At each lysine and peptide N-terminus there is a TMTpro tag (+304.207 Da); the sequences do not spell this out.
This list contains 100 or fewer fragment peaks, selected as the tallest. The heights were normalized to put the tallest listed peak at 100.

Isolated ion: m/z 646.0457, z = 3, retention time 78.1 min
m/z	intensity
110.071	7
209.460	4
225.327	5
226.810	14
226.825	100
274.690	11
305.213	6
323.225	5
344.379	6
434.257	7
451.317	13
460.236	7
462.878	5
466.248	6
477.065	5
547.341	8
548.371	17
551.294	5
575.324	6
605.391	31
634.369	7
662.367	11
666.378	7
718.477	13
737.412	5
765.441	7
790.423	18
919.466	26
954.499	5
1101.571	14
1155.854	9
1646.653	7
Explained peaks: {"274.690": "y2 2+", "305.213": "tag ion", "434.257": "b1", "451.317": "y1", "547.341": "b2", "548.371": "y2", "605.391": "y3", "634.369": "a3", "662.367": "b3", "718.477": "y4", "790.423": "b4", "919.466": "b5", "1101.571": "b7-H2O"}
ID: Q[Deamidated]IDQELSVLGPK [very strong]
Modified residues: deamidation on Q1
Elemental formula: C74[13C]14H148N16[15N]4O27
Precursor error: -1.1 ppm
From protein: Peptidyl-dipeptidase (dcp, Q6MII6)
Residues: 160-171
Measured neutral mass: 1935.115 Da
Order taken from the database: L6-V8

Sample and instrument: Peptides were generated by digestion with trypsin. The mass spectrometer was Orbitrap Fusion Lumos.